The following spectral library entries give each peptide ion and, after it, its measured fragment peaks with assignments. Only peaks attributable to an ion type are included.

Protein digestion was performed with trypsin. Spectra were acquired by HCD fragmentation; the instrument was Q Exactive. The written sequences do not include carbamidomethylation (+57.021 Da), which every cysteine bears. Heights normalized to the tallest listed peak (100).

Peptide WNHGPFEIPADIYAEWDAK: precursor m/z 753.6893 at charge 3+
159.0916=38 [immonium W]
169.0972=28 [internal PA]
195.0886=6 [internal HG]
200.1398=9 [y2-H2O]
201.0870=9 [internal AE]
201.1235=17 [y2-NH3]
207.1130=8 [internal YA-CO]
217.1337=9 [internal PF-CO]
218.1501=37 [y2]
229.1180=8 [internal DI]
235.1077=13 [internal YA]
245.1299=7 [internal PF]
252.1095=6 [internal NH]
284.1242=100 [internal PAD]
302.1136=9 [internal WD]
302.1501=6 [internal GPF]
333.1770=20 [y3]
364.1501=13 [internal YAE]
374.1724=8 [internal PFE]
392.1823=7 [internal DIY]
397.2078=16 [internal IPAD]
420.1769=7 [b3-H2O]
421.1587=8 [b3-NH3]
438.1885=12 [b3]
478.1786=6 [b4-NH3]
495.2085=9 [b4]
519.2575=31 [y4]
560.2715=7 [internal PADIY]
630.2947=6 [y5-H2O]
648.3040=16 [y5]
719.3356=32 [y6]
739.3283=7 [b6]
851.3467=12 [b7-NH3]
868.3732=40 [b7]
882.3995=35 [y7]
953.4623=7 [a8]
981.4561=22 [b8]
995.4817=9 [y8]
1110.5101=14 [y9]
1181.5481=10 [y10]
1264.5706=6 [b11]
1278.6007=12 [y11]
Conf.: confident

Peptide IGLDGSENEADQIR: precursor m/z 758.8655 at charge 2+
143.1173=79 [a2]
158.0921=13 [y1-NH3]
171.1123=100 [b2]
175.1186=96 [y1]
201.1231=27 [internal LD-CO]
229.1173=41 [internal LD]
244.0918=12 [internal EN]
286.1393=33 [internal GLD]
288.2028=33 [y2]
343.1599=18 [internal GLDG]
399.2248=35 [b4]
416.2597=93 [y3]
531.2872=34 [y4]
602.3229=76 [y5]
713.3561=11 [y6-H2O]
731.3667=57 [y6]
845.4109=83 [y7]
956.4478=18 [y8-H2O]
974.4487=37 [y8]
1043.4603=12 [y9-H2O]
1061.4781=40 [y9]
1100.4817=10 [y10-H2O]
1118.5074=84 [y10]
1233.5209=62 [y11]
Conf.: confident

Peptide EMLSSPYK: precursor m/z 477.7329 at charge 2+
70.0652=22 [immonium P]
84.0444=7 [immonium E-H2O]
84.0807=8 [immonium K-NH3]
86.0963=100 [immonium L/I]
102.0551=7 [a1]
104.0528=4 [immonium M]
129.1022=10 [y1-H2O]
130.0867=6 [y1-NH3]
136.0758=8 [immonium Y]
147.1125=16 [y1]
157.0970=3 [internal SP-CO]
167.0813=45 [internal SP-H2O]
173.1287=6 [internal LS-CO]
183.1123=2 [internal LS-H2O]
185.0919=26 [internal SP]
201.1234=5 [internal LS]
217.1371=3 [internal ML-CO]
233.0949=15 [a2]
233.1283=14 [internal PY-CO]
243.0793=4 [b2-H2O]
245.1301=2 [internal ML]
261.0909=3 [b2]
261.1228=7 [internal PY]
310.1769=10 [y2]
348.1562=2 [internal SPY]
407.2288=27 [y3]
494.2609=10 [y4]
581.2925=15 [y5]
694.3731=7 [y6]
Conf.: confident

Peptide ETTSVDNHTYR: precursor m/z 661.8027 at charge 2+
102.0551=21 [a1]
110.0712=100 [immonium H]
175.1194=48 [y1]
213.0872=39 [b2-H2O]
338.1808=30 [y2]
439.2278=35 [y3]
690.3281=42 [y5]
805.3537=65 [y6]
991.4544=26 [y8]
Conf.: confident